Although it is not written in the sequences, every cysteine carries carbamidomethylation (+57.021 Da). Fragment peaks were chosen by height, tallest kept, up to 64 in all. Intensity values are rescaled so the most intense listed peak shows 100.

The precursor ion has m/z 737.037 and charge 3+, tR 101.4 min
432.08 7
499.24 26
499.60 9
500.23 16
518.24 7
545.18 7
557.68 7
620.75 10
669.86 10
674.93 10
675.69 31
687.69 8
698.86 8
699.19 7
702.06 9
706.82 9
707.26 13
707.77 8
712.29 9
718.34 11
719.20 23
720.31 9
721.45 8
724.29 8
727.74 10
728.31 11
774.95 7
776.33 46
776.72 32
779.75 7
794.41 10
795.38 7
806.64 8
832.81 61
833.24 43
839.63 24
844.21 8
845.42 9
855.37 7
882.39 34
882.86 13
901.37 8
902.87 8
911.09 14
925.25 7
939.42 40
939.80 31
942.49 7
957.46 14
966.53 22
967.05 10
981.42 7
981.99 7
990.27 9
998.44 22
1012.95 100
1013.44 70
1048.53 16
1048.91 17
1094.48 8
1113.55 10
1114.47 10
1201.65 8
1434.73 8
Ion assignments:
mz,ion
518.24,y13^3+
674.93,b12-18^2+
675.69,y17^3+
712.29,y6
728.31,y12^2+
776.33,y13^2+
832.81,y14^2+
882.39,y15^2+
939.42,y16^2+
981.42,b17^2+
990.27,y8
1012.95,y17^2+
1048.91,y18^2+
1201.65,b11-18
Best match: IAFNVIPHIDVFMEDGYTK
Certainty: 99%
Modifications: none | Theoretical neutral mass: 2208.0925 Da | Share of listed intensity explained: 37% | Bond coverage: 10 of 18 | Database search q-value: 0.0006 | Stretches of unproven order: H8-V11, F12-M13, E14-Y17, T18-K19

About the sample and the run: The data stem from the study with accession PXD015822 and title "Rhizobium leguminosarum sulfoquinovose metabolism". The specimen is from Rhizobium cf. leguminosarum. Sample details: material: whole cell lysate; treatment: sulfoquinovose. Digestion was done with trypsin. Recorded with CID fragmentation (instrument: LTQ Orbitrap Elite). MS2 resolution: low (0.5 m/z tolerance).